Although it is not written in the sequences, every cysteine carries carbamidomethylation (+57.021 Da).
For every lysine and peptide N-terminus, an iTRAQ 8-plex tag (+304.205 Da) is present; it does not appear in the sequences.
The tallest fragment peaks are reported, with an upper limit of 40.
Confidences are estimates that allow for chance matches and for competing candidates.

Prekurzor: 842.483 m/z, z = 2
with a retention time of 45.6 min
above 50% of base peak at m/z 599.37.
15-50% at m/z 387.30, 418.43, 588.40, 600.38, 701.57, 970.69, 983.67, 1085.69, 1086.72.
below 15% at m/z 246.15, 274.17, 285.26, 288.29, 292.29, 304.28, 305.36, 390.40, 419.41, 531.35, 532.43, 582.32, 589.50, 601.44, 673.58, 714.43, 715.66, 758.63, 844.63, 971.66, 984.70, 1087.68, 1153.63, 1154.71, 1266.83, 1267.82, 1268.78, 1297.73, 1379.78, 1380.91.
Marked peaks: [(274.17, "y2"), (387.30, "y3"), (599.37, "y5"), (714.43, "y6"), (983.67, "y9"), (1153.63, "y11"), (1266.83, "y12"), (418.43, "b1"), (531.35, "b2"), (588.40, "b3"), (701.57, "b4"), (758.63, "b5"), (970.69, "b7"), (1085.69, "b8"), (1297.73, "b10"), (582.32, "y5-NH3"), (390.40, "a1"), (673.58, "a4"), (419.41, "b1 isotope"), (532.43, "b2 isotope"), (589.50, "b3 isotope"), (600.38, "y5 isotope"), (971.66, "b7 isotope"), (984.70, "y9 isotope"), (1086.72, "b8 isotope"), (1267.82, "y12 isotope")]
Top hit: ILGIGPDDPDLVR
P(correct): 99%
Modified residues: only the fixed ones
Formula: C68[13C]7H126N19[15N]O23
Theoretical neutral mass: 1682.9510 Da
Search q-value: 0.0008
Protein: Lanosterol synthase (Lss, P48450)

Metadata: Sample: Rattus rattus. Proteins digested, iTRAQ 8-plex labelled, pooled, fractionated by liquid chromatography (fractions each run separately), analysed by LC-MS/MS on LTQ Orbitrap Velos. Experimental condition: material: INS-1E insulinoma cells; strain: INS-1E. The digestion used trypsin. The instrument was LTQ Orbitrap Velos, and the fragmentation method was CID. Fragment masses are of low resolution, good to about 0.5 m/z.